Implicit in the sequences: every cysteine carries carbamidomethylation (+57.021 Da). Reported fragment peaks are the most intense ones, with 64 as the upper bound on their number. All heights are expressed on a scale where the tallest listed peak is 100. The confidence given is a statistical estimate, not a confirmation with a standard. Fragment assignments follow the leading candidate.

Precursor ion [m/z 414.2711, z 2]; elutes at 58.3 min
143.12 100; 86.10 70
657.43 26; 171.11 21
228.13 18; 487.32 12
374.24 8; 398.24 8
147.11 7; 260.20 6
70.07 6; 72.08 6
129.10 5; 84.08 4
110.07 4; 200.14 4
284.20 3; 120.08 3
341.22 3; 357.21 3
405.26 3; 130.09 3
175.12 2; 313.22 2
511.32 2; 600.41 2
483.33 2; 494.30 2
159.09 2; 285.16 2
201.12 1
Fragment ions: 84.08 -> K-NH3 immonium, 86.10 -> L/I immonium, 129.10 -> y1-H2O, 130.09 -> y1-NH3, 143.12 -> a2, 147.11 -> y1, 171.11 -> b2, 200.14 -> a3, 228.13 -> b3, 260.20 -> y2, 284.20 -> int. LGI, 313.22 -> a4, 341.22 -> b4, 357.21 -> y3-NH3, 374.24 -> y3, 398.24 -> int. GIIN, 405.26 -> precursor-H2O^2, 487.32 -> y4, 600.41 -> y5, 657.43 -> y6
Best match: GLGIINIK - 99%
Mods: none
Calculated mass: 826.5276 Da
Precursor error: +0.0 ppm
Bond coverage: 6 of 7
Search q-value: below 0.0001
Source protein: HPr kinase/phosphorylase (hprK, Q1CY36)
Location: 209-216
Residues whose order the peaks leave open: G1-L2

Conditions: Sample from Myxococcus xanthus DK 1622. Conditions of this sample: strain: DK1622 derivative. Protease: trypsin. Instrument used: Q Exactive.